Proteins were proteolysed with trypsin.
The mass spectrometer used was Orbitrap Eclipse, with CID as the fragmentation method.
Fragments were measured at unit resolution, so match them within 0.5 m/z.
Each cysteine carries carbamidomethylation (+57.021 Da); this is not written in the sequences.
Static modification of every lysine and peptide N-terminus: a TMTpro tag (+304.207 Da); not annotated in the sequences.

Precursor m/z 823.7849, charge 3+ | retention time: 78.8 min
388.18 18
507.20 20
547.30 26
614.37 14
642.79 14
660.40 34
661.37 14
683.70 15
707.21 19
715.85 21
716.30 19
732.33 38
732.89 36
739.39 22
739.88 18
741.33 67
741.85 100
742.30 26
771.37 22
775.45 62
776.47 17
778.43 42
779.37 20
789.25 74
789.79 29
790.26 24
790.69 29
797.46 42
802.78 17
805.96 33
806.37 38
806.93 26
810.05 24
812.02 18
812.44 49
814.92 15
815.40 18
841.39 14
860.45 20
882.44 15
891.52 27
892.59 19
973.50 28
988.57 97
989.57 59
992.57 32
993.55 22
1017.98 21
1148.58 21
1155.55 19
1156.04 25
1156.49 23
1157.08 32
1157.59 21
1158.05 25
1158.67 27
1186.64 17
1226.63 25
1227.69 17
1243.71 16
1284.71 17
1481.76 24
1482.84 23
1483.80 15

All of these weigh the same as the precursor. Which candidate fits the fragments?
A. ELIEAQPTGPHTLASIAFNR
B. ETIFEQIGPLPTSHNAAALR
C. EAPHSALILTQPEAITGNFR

Best fit: A

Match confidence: 0.99
Annotated peaks: 507.20 [y4], 547.30 [b2], 642.79 [y12²⁺], 660.40 [b3], 661.37 [b3 M+1], 739.39 [b11²⁺], 741.85 [y14²⁺], 771.37 [b4-H2O], 778.43 [y7], 779.37 [y7 M+1], 789.79 [b12²⁺], 841.39 [y16²⁺], 860.45 [b5], 891.52 [y8], 892.59 [y8 M+1], 988.57 [b6], 989.57 [b6 M+1], 992.57 [y9], 993.55 [y9 M+1], 1148.58 [b19²⁺], 1158.67 [a8], 1186.64 [b8], 1226.63 [y11], 1227.69 [y11 M+1], 1243.71 [b9], 1481.76 [y14], 1482.84 [y14 M+1]